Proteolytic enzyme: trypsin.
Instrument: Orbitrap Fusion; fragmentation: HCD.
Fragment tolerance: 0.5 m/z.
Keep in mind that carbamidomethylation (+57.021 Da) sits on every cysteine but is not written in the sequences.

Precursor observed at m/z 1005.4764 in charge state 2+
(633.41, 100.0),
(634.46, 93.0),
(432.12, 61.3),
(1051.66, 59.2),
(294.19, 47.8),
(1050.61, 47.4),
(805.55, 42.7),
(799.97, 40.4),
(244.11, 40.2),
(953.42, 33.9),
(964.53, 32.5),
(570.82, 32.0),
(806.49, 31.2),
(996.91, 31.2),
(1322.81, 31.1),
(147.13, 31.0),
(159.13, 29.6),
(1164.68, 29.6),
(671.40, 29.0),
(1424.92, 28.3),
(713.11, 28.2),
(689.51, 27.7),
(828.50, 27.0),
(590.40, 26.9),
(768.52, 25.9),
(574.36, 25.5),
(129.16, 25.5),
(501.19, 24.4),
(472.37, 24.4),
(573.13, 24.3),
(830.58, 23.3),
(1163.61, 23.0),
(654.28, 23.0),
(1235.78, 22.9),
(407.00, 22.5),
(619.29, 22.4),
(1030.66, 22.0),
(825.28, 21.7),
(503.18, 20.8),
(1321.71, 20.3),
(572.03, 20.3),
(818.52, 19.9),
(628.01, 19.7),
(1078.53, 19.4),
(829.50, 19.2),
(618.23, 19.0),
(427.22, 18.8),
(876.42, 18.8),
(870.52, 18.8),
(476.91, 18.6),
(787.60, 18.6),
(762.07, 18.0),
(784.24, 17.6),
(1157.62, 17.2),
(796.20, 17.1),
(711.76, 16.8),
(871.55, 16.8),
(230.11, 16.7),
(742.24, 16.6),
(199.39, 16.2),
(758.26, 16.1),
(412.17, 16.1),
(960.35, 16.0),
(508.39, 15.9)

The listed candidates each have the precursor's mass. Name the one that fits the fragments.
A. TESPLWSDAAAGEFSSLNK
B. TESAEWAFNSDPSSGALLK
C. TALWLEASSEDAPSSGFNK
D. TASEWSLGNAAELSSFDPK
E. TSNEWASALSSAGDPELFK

It's E: TSNEWASALSSAGDPELFK.

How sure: 0.99
Fragment ions:
  147.13 y1+
  294.19 y2+
  633.41 y5+
  805.55 y7+
  876.42 y8+
  1050.61 y10+
  1163.61 y11+
  1321.71 y13+
  432.12 b4+
  618.23 b5+
  689.51 b6+
  960.35 b9+
  129.16 y1-H2O+
  671.40 b6-H2O+
  758.26 b7-H2O+
  590.40 a5+
  996.91 precursor-H2O++
  159.13 immonium W